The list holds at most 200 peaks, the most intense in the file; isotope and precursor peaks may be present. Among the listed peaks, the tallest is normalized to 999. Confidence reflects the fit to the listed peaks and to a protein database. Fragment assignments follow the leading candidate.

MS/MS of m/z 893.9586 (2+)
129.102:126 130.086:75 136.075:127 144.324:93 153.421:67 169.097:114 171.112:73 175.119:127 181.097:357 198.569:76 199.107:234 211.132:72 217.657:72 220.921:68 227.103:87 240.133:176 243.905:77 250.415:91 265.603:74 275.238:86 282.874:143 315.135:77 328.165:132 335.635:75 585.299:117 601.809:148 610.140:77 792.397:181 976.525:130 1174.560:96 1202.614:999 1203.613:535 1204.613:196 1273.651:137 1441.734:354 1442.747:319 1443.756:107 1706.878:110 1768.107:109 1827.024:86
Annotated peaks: 169.097 (int(PA)), 171.112 (a2), 175.119 (y1), 181.097 (b2-H2O), 199.107 (b2), 227.103 (int(PE)), 240.133 (int(PAA)), 328.165 (b3-H2O), 585.299 (b6), 601.809 (y11++), 792.397 (y7), 976.525 (y9), 1202.614 (y11), 1203.613 (y11 iso1), 1204.613 (y11 iso2), 1273.651 (y12), 1441.734 (y14), 1442.747 (y14 iso1), 1443.756 (y14 iso2)
What it could be: {"PTFPAAPEALGFNELGR": 0.90}
Modifications: none
Formula: C82H123N21O24
Monoisotopic mass: 1785.9050 Da
Precursor mass error: -1.3 ppm
Matched intensity: 71%
Backbone bonds with an ion: 7 of 16
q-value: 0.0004
Neutral mass: 1785.903 Da
Peptide ends: one end was not made by the enzyme
Order taken from the database: P1-T2, P4-A5, P7-E8, A9-L10, G11-G16

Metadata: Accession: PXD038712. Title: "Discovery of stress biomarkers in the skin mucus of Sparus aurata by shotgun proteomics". Organism of origin: Sparus aurata. enzyme=trypsin. The measurements were made on Q Exactive.